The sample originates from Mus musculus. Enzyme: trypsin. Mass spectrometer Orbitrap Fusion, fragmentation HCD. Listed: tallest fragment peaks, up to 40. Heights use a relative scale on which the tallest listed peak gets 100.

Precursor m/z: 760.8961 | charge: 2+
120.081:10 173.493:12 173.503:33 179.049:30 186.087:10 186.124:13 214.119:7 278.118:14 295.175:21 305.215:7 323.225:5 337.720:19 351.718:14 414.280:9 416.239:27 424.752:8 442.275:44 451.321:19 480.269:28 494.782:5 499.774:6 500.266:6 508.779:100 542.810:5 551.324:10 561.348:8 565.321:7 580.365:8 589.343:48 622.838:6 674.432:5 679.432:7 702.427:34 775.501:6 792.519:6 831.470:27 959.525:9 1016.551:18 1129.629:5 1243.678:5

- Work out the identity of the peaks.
  179.049 y(1)+ +C[+57.0215], 278.118 y(2)+ +V, 442.275 b(1)+ +[+304.2071]-H, 589.343 b(2)+ +F, 702.427 b(3)+ +I, 831.470 b(4)+ +E, 959.525 b(5)+ +Q, 480.269 b(5)++, 1016.551 b(6)+ +G, 508.779 b(6)++, 1129.629 b(7)+ +I, 565.321 b(7)++, 1243.678 b(8)+ +N, 499.774 b(6)-H2O++, 500.266 b(6)-NH3++, 414.280 a(1)+, 561.348 a(2)+, 674.432 a(3)+, 186.087 int. QG, 186.124 int. NV-CO, 214.119 int. NV, 120.081 F immonium, 305.215 cleaved tag

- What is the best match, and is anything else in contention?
  [+304.2071]-HFIEQGINVC[+57.0215], probability 99%

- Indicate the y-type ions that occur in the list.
  y1 and y2.

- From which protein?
  Aspartate aminotransferase, mitochondrial (Got2, P05202), residues 263 to 272.

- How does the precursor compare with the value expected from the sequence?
  The error is -0.1 ppm, given a calculated m/z of 760.8962.

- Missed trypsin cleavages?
  No missed sites.